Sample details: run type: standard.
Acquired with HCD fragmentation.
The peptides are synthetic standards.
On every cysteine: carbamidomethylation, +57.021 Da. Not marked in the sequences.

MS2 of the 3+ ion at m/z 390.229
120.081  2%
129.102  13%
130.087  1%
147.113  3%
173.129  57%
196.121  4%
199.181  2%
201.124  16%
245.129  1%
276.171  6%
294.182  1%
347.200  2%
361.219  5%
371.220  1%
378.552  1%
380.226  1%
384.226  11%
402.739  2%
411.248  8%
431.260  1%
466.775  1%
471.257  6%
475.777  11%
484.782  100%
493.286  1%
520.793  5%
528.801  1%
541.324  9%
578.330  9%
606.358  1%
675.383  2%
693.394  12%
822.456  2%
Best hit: SLFKSSKPFK [firm, 99%]
Modified residues: none | Monoisotopic mass: 1167.6652 Da | Explained intensity: 90% | Cleavages seen: 8 of 9
Peak annotations: y8^2 = 484.782, a2 = 173.129, b2 = 201.124, y1-H2O = 129.102, y6 = 693.394, precursor-H2O^3 = 384.226, y8-H2O^2 = 475.777, y9^2 = 541.324, y7^2 = 411.248, y2-H2O = 276.171, y9^3 = 361.219, y3^2 = 196.121, y1 = 147.113, imm F = 120.081, y6-H2O = 675.383, y6^2 = 347.200, y7-NH3^2 = 402.739, y2 = 294.182, y1-NH3 = 130.087, internal-KSSK = 431.260, y5 = 606.358, internal-PF = 245.129